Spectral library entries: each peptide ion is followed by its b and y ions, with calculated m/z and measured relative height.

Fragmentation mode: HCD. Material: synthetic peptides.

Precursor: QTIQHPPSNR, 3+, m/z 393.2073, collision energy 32
peak(175.119, 13) y1
peak(237.127, 5) y4^2
peak(285.653, 35) y5^2
peak(289.162, 2) y2
peak(343.198, 2) b3
peak(354.183, 8) y6^2
peak(376.194, 5) y3
peak(418.212, 2) y7^2
peak(473.247, 64) y4
peak(474.754, 3) y8^2
peak(570.299, 100) y5
peak(707.358, 7) y6
peak(835.417, 2) y7

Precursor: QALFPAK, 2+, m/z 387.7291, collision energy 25
peak(147.113, 26) y1
peak(200.103, 5) b2
peak(218.150, 12) y2
peak(231.639, 1) y4^2
peak(288.181, 3) y5^2
peak(313.187, 3) b3
peak(315.203, 100) y3
peak(460.255, 1) b4
peak(462.271, 34) y4
peak(575.355, 21) y5
peak(628.345, 2) b6
peak(646.392, 7) y6

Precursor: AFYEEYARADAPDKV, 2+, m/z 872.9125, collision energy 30
peak(219.113, 30) b2
peak(246.181, 38) y2
peak(361.208, 7) y3
peak(382.176, 18) b3
peak(458.261, 59) y4
peak(511.219, 7) b4
peak(529.298, 49) y5
peak(608.767, 3) b10^2
peak(617.807, 4) y11^2
peak(640.261, 9) b5
peak(644.325, 4) y6
peak(682.328, 6) y12^2
peak(763.860, 27) y13^2
peak(803.325, 5) b6
peak(814.373, 3) b14^2
peak(837.394, 7) y14^2
peak(871.463, 7) y8
peak(942.500, 16) y9
peak(1030.463, 11) b8
peak(1101.500, 6) b9
peak(1105.564, 19) y10
peak(1216.527, 100) b10
peak(1234.606, 20) y11
peak(1287.564, 74) b11
peak(1363.649, 18) y12
peak(1499.644, 31) b13
peak(1526.712, 9) y13

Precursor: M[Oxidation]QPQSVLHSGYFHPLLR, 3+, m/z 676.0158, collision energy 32
peak(175.119, 20) y1
peak(276.101, 37) b2
peak(288.203, 3) y2
peak(318.203, 3) y5^2
peak(498.340, 39) y4
peak(545.296, 10) y9^2
peak(613.825, 16) y10^2
peak(670.367, 8) y11^2
peak(719.901, 4) y12^2
peak(763.417, 19) y13^2
peak(782.467, 12) y6
peak(827.447, 6) y14^2
peak(875.973, 100) y15^2
peak(945.531, 11) y7
peak(1002.552, 24) y8
peak(1089.584, 34) y9
peak(1226.643, 28) y10
peak(1339.727, 11) y11
peak(1525.827, 3) y13